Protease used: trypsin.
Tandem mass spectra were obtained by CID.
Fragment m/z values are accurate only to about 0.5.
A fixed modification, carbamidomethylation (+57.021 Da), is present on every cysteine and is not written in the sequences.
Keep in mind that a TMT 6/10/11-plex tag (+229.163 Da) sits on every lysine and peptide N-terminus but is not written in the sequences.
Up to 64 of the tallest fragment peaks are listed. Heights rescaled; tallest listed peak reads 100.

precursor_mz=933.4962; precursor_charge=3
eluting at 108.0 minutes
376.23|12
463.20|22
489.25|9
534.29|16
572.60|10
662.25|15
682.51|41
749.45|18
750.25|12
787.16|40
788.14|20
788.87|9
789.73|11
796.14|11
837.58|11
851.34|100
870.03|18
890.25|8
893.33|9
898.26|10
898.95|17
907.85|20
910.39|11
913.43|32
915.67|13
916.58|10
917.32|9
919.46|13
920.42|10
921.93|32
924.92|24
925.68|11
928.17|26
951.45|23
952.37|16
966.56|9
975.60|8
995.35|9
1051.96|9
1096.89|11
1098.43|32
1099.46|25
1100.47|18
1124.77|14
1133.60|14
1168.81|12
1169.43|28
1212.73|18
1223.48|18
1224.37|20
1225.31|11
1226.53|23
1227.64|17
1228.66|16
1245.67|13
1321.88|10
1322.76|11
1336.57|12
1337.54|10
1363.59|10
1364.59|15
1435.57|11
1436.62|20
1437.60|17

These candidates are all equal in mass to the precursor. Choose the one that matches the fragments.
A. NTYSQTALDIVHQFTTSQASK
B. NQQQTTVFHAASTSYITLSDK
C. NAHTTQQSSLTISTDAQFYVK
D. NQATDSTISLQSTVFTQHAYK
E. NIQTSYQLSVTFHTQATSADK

NTYSQTALDIVHQFTTSQASK, option A. The b and y ion matches total 19 for A, 3 for B, 6 for C, 5 for D and 6 for E.

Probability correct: 99%
Fragment matches:
376.23 y1
463.20 y2
534.29 y3
662.25 y4
749.45 y5
951.45 y7
1098.43 y8
1226.53 y9
1363.59 y10
682.51 y10^2
788.87 y12^2
995.35 b7
1223.48 b9
1336.57 b10
787.16 b12^2
851.34 b13^2
924.92 b14^2
952.37 y7+i
1099.46 y8+i
1227.64 y9+i
1337.54 b10+i